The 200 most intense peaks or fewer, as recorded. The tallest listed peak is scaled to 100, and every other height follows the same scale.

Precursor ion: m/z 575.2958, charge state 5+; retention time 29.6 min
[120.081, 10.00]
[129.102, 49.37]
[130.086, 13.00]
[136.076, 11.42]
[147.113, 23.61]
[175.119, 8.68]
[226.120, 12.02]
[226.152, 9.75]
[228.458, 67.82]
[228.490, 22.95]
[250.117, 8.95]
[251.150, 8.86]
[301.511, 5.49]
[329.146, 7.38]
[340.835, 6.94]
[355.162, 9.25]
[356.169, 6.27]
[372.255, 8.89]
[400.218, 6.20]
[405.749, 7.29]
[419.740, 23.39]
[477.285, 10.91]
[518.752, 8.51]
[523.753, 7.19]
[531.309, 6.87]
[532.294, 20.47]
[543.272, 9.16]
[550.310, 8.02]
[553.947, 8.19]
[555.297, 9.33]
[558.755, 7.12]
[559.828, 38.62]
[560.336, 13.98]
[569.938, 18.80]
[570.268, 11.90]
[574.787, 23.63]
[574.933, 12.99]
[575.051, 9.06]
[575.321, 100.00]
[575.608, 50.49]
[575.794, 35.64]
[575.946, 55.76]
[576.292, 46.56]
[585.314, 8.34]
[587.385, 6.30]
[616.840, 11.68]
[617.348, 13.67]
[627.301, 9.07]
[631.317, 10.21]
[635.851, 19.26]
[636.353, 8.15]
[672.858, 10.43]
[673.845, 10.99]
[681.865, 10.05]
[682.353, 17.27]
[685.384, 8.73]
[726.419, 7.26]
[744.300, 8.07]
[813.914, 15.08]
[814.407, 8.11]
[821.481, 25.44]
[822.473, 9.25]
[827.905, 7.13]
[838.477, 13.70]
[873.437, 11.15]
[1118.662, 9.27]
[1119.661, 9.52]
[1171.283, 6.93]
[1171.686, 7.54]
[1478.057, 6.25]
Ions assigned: y1-H2O+ = 129.102, y10++ = 559.828, y7+ = 821.481, y1+ = 147.113, b7++ = 419.740, b9++ = 532.294, b12++ = 682.353, b7+ = 838.477, y11++ = 617.348, y1-NH3+ = 130.086, b12-NH3++ = 673.845, y12-H2O++ = 672.858, y12++ = 681.865, b2-H2O++ = 120.081, y10+ M+1 = 1119.661, y10+ = 1118.662, internal-PQE = 355.162, y3+ = 372.255, y5+ = 587.385
Interpretation: KQKPQEVPQENGM(+15.99)EDPSISFSKPKK
Posterior probability: 0.90
PTMs: oxidation on M13
Theoretical neutral mass: 2871.4437 Da
Cleavages seen: 10 of 24
Neutral mass: 2871.443 Da
Order taken from the database: K1-V7, P8-Q9, E10-G12, P16-I18, S19-F20, S21-K22, P23-K24

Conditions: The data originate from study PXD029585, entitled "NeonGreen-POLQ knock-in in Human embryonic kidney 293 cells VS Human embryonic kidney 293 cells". The sample material stems from Homo sapiens. Pull-down of endogenously NeonGreen-tagged DNA polymerase theta (Polθ) from nuclear extracts of HEK-293T knock-in cells to identify its binding partners, compared with the same beads incubated in extracts of untagged parental HEK cells. The study addresses how Polθ repairs DNA double-strand breaks in mitosis and interacts with homologous recombination proteins; three independent experiments were analysed. Conditions of this sample: strain: HEK-293T; material: nuclear extract; extract: mNeonGreen-Trap immunoprecipitation. The peptides come from proteins digested with trypsin. The mass spectrometer used was Orbitrap Exploris 480, with HCD as the fragmentation method.